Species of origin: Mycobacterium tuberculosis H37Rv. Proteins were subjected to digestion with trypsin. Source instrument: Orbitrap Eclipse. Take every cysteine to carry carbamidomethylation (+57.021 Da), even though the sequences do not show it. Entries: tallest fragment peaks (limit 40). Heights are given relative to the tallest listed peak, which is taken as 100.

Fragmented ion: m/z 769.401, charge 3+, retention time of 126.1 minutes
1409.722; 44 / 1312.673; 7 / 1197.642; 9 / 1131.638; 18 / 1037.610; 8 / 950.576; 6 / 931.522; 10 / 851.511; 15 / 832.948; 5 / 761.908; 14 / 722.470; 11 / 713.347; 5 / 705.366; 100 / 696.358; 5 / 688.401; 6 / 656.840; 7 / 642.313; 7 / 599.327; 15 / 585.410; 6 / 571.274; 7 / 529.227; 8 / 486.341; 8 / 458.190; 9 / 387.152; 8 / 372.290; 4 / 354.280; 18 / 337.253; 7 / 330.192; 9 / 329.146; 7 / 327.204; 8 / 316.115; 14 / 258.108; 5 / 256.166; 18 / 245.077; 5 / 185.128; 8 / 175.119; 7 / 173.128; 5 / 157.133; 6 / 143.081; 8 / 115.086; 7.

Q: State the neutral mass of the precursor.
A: 2305.181 Da, found by subtracting 1.00728 from the m/z and multiplying the difference by 3.

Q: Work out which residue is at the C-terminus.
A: Arginine (R).

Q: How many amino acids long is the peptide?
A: Residues: 22.

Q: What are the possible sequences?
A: AAADEALAAIPDCSVEHVLVVR
Match probability: 99%
Alternative assignments: none

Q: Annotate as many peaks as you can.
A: 115.09: a2 | 143.08: b2 | 157.13: int. AL-CO | 175.12: y1 | 185.13: int. AL | 245.08: int. DE | 256.17: int. ALA | 258.11: int. AAD | 316.12: int. ADE | 327.20: int. ALAA | 329.15: b4 | 387.15: int. AADE | 458.19: b5 | 486.34: y4 | 529.23: b6 | 585.41: y5 | 599.33: y10++ | 642.31: b7 | 656.84: y11++ | 696.36: y12-H2O++ | 705.37: y12++ | 713.35: b8 | 722.47: y6 | 761.91: y13++ | 832.95: y15++ | 851.51: y7 | 950.58: y8 | 1037.61: y9 | 1197.64: y10 | 1312.67: y11 | 1409.72: y12

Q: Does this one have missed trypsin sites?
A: No.

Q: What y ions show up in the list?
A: y1, y4, y5, y6, y7, y8, y9, y10, y11, y12, y13 and y15.

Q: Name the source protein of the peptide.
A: Acetyl-coenzyme A synthetase (acsA, P9WQD1), residues 199 to 220.